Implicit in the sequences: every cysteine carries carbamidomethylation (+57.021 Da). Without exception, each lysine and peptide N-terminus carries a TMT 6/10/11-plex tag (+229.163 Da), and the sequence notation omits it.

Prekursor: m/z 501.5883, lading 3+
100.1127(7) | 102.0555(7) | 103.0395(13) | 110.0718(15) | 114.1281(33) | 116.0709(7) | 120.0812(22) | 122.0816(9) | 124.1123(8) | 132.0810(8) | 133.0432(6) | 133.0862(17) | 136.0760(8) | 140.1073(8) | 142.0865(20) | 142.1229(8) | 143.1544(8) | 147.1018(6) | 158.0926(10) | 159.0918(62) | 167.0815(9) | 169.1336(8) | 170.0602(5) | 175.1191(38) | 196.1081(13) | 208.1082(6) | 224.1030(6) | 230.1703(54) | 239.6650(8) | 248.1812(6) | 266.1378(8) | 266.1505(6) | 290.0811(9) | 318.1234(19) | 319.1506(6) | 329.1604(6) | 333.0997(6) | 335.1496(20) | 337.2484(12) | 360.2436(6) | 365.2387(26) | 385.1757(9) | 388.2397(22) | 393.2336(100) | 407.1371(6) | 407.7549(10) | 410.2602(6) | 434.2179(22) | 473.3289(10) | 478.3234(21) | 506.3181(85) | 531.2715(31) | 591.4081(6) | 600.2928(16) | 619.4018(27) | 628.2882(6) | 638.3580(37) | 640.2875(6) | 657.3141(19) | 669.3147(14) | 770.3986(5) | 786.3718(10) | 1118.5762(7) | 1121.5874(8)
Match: YIIWS(ph)PVCR, probability 99%
Modifications: phosphorylation on S5
Monoisotopic mass: 1501.7356 Da
Error: +5.0 ppm
Matched intensity: 55%
Cleavages seen: 7 of 8
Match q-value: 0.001
Source protein: Glutathione peroxidase 1 (Gpx1, P11352)
Residues: 147-155
Taxon: Mus musculus
Explained peaks:
immonium C(cam)	133.0432
immonium Y	136.0760
y1-17	158.0926
immonium W	159.0918
y1	175.1191
intact tag	230.1703
y4(2+)	266.1378
y2-17	318.1234
y2	335.1496
a1	365.2387
b1	393.2336
y3	434.2179
a2	478.3234
b2	506.3181
y4	531.2715
a3	591.4081
y5-98	600.2928
b3	619.4018
y6-98	786.3718

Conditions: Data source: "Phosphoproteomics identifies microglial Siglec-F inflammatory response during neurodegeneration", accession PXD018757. Species sampled: Mus musculus. Cleaved with trypsin. The data were collected using HCD fragmentation.